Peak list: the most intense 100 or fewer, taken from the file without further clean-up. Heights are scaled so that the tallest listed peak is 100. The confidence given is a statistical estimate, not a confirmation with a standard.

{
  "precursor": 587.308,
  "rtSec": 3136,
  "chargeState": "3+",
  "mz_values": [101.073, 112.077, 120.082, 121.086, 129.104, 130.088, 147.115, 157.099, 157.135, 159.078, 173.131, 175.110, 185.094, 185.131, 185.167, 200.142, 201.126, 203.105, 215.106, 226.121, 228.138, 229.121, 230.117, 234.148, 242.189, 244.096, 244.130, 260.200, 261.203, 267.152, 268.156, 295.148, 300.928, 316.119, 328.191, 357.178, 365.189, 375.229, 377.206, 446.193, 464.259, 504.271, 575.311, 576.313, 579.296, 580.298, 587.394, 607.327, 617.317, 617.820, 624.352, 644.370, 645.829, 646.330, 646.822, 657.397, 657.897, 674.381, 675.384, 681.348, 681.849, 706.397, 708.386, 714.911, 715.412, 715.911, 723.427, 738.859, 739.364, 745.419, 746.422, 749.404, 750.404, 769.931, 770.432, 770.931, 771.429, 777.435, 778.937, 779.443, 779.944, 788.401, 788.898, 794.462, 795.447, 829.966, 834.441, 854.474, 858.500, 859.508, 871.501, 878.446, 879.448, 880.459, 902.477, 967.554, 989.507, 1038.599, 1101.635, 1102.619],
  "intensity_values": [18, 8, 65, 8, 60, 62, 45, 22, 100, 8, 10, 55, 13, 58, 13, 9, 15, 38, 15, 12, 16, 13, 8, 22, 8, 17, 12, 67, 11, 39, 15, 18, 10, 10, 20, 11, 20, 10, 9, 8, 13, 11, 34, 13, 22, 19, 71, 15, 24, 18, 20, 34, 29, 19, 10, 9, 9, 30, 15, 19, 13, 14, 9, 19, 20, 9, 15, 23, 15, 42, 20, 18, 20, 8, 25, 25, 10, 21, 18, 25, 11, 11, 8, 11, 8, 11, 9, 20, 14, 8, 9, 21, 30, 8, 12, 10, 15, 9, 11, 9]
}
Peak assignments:
m/z 147.115: y1 +K
m/z 234.148: y2 +S
m/z 365.189: y3 +M
m/z 464.259: y4 +V
m/z 708.386: y6 +MI
m/z 902.477: y8 +GH
m/z 989.507: y9 +S
m/z 617.317: y11 2+ +PF
m/z 645.829: y12 2+ +G
m/z 681.348: y13 2+ +A
m/z 738.859: y14 2+ +D
m/z 788.401: y15 2+ +V
m/z 185.131: b2 +AL
m/z 129.104: y1-H2O
m/z 130.088: y1-NH3
m/z 157.135: a2
m/z 880.459: p 2+
m/z 226.121: AGP internal
m/z 244.096: DAG internal
m/z 328.191: LVD internal
m/z 120.082: imm F
m/z 121.086: imm F isotope
m/z 617.820: y11 2+ isotope
m/z 646.330: y12 2+ isotope
m/z 681.849: y13 2+ isotope
m/z 739.364: y14 2+ isotope
m/z 788.898: y15 2+ isotope
Top hit: ALVDAGPFSGHMIVMSK
Chance of being right: 99%
Mods: none | Formula: C78H126N20O22S2 | Monoisotopic mass: 1758.8797 Da | Cleavages seen: 12 of 16 | Measured neutral mass: 1758.902 Da

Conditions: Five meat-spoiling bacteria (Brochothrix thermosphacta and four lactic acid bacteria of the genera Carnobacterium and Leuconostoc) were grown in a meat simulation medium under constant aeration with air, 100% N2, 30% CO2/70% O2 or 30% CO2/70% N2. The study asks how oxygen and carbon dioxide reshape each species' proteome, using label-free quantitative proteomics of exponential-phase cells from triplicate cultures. Peptides were produced with trypsin as the protease. Spectra were recorded on Q Exactive HF-X using HCD fragmentation.